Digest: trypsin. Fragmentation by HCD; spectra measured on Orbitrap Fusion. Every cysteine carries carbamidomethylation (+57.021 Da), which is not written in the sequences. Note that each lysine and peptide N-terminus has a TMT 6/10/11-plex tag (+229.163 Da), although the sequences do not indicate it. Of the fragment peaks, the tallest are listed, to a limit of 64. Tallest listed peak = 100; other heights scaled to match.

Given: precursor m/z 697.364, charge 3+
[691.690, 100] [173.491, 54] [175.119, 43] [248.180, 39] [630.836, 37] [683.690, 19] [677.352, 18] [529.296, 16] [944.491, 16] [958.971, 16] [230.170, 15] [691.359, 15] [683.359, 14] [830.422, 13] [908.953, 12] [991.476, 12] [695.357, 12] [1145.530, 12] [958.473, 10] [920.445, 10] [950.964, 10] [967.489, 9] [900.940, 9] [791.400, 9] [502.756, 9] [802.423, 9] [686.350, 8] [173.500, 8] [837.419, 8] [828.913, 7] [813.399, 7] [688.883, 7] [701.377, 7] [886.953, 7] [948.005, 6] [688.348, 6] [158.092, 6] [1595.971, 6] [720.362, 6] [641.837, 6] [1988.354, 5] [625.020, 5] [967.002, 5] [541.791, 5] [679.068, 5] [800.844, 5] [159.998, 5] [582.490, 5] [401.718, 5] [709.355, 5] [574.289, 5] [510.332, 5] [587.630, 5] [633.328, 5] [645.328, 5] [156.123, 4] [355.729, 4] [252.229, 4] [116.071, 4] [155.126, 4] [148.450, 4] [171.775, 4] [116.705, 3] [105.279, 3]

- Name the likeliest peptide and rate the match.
  GEREELRAEASTNSGVR
Reliability: 99%

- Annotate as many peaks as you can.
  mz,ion
158.092,y1-NH3
175.119,y1
230.170,whole tag
541.791,b7-NH3++
574.289,y11++
630.836,y12++
633.328,y6
641.837,b9-NH3++
677.352,b10-NH3++
683.359,b4-H2O
686.350,y13-H2O++
691.359,p-H2O+++
691.690,p-NH3+++
695.357,y13++
701.377,b4
720.362,y7
791.400,y8
802.423,a5
813.399,b5-NH3
830.422,b5
908.953,b15++
920.445,y9
991.476,y10